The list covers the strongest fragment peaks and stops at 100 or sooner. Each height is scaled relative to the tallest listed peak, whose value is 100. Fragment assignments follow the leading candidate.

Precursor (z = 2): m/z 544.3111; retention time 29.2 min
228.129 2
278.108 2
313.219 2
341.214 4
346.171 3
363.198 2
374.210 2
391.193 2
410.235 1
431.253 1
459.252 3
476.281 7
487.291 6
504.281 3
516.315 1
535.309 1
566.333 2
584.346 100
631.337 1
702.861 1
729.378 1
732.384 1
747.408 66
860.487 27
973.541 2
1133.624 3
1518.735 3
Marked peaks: 374.21 y3 +AQR, 487.29 y4 +L, 584.35 y5 +P, 747.41 y6 +Y, 860.49 y7 +L, 228.13 b3 +GGL, 341.21 b4 +L, 504.28 b5 +Y, 313.22 a4, 476.28 a5, 535.31 precursor-H2O^2, 410.24 PLAQ internal
Best candidate: GGLLYPLAQR
Certainty: near certain
Also possible: -
Modifications: none; Formula: C50H82N14O13; Calculated monoisotopic mass: 1086.6186 Da; Matched intensity: 89%; Bonds covered: 5 of 9; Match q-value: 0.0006; From protein: Bacterial surface antigen (D15) domain-containing protein (PDIGIT_LOCUS13583, A0A9W4USN4); Location: 344-353; Species: Periconia digitata; Order not fixed by the main ion series: G1-L3, A8-R10

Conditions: Source species: Periconia digitata. Recorded for this sample: strain: Y3 (CNCM I-4278); material: mycelium. The peptides result from digestion with trypsin. Instrument for these spectra: timsTOF Pro.